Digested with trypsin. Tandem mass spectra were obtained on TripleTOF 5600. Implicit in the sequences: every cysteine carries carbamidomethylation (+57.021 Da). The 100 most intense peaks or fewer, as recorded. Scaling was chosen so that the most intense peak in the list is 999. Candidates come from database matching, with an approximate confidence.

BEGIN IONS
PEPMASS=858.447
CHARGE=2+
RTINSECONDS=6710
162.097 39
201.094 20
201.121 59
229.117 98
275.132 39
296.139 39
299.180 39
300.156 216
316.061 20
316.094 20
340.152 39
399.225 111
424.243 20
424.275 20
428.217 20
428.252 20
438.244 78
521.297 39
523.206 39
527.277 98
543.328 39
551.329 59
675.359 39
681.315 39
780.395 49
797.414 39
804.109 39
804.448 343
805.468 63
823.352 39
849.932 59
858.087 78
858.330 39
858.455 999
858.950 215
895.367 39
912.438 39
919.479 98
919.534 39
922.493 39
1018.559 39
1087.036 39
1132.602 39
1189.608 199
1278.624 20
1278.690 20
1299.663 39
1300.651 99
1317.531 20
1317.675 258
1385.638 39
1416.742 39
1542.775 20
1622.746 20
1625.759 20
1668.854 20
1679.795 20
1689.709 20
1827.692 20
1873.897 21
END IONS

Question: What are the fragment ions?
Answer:
201.121: a2
229.117: b2
300.156: b3
399.225: b4
527.277: b5
551.329: y5
681.315: b7-NH3
780.395: b8-NH3
797.414: b8
804.448: y8
849.932: prec-NH3 2+
912.438: b9
919.479: y9
1018.559: y10
1132.602: y11
1189.608: y12
1278.690: b13
1299.663: y13-H2O
1300.651: y13-NH3
1317.675: y13
1416.742: y14

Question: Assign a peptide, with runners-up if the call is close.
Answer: DIAVQGNVDPGVLFGSK
Probability: 0.99

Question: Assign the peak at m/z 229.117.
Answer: The m/z 229.117 peak is b2, meaning the first 2 residues (DI), charge 1+.

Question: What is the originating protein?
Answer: Uroporphyrinogen decarboxylase 2, chloroplastic (HEME2, O22886), residues 330 to 346; the same sequence is also encoded elsewhere (other genes: 3).